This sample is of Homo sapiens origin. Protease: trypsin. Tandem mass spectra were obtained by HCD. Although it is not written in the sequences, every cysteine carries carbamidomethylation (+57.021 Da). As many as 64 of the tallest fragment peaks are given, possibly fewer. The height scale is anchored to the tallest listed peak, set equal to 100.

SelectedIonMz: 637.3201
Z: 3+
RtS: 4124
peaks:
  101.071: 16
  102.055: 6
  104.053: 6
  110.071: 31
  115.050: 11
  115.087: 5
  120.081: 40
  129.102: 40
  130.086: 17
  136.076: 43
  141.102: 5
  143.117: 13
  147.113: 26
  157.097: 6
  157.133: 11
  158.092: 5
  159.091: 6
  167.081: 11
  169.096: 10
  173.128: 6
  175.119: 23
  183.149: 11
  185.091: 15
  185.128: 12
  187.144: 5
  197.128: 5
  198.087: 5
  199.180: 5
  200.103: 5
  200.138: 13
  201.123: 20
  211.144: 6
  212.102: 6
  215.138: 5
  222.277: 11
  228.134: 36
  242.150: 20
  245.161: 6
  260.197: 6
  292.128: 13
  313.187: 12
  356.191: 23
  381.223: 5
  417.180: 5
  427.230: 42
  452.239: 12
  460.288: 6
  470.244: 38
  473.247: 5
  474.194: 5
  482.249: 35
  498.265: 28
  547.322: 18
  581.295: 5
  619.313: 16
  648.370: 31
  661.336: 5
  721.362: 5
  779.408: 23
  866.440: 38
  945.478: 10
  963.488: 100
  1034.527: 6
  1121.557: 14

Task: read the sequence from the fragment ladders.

Precursor m/z 637.3201 at 3+ works out to 1908.938 Da neutral mass.

From the C-terminus, the y series, with water plus one proton (19.018) as its origin:
y1 175.119: +156.101 = R
y? 460.288: +285.169 = an unread stretch
y? 547.322: +87.034 = S
y? 648.370: +101.048 = T
y? 779.408: +131.038 = M
y? 866.440: +87.032 = S
y? 963.488: +97.048 = P
y? 1034.527: +71.039 = A
y? 1121.557: +87.030 = S
From the last y ion to the intact peptide (MH+): 788.39 = an unread stretch

b series, read from the N-terminus, starting from a proton (1.007):
b? 115.050: +114.043 = a gap consistent with N, or G + G
b? 228.134: +113.084 = L/I
b? 356.191: +128.057 = Q
b? 427.230: +71.039 = A
b? 498.265: +71.035 = A
b? 661.336: +163.071 = Y

Across the two ladders, b 661.336 to the complement of y 1121.557: 128.06 = a mass that would fit Q, or A + G

Putting the steps together: <114.043>LQAAY<128.06>SAPSMTS<285.169>R. This is not a full sequence. L = Leu or Ile.

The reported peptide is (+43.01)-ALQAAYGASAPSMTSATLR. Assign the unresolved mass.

(+43.01)-A accounts for the 114.043 gap (calc. 114.043).
GA accounts for the 128.06 gap (calc. 128.059).
ATL accounts for the 285.169 gap (calc. 285.169).
Its calculated mass is 1908.936 Da, and the precursor gives 1908.938.

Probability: 0.99
Identified fragments:
* 101.07 = imm. Q
* 104.05 = imm. M
* 115.05 = b1
* 136.08 = imm. Y
* 141.10 = int AP-CO
* 157.10 = int PS-CO
* 158.09 = y1-NH3
* 167.08 = int PS-H2O
* 169.10 = int AP
* 175.12 = y1
* 185.09 = int PS
* 187.14 = int TL-CO
* 197.13 = int TL-H2O
* 200.10 = int QA
* 200.14 = a2
* 215.14 = int TL
* 228.13 = b2
* 242.15 = int LQ
* 292.13 = int AYG
* 313.19 = int LQA
* 356.19 = b3
* 417.18 = int PSMT
* 427.23 = b4
* 460.29 = y4
* 473.25 = y9-H2O^2
* 482.25 = y9^2
* 498.27 = b5
* 547.32 = y5
* 648.37 = y6
* 661.34 = b6
* 779.41 = y7
* 866.44 = y8
* 945.48 = y9-H2O
* 963.49 = y9
* 1034.53 = y10
* 1121.56 = y11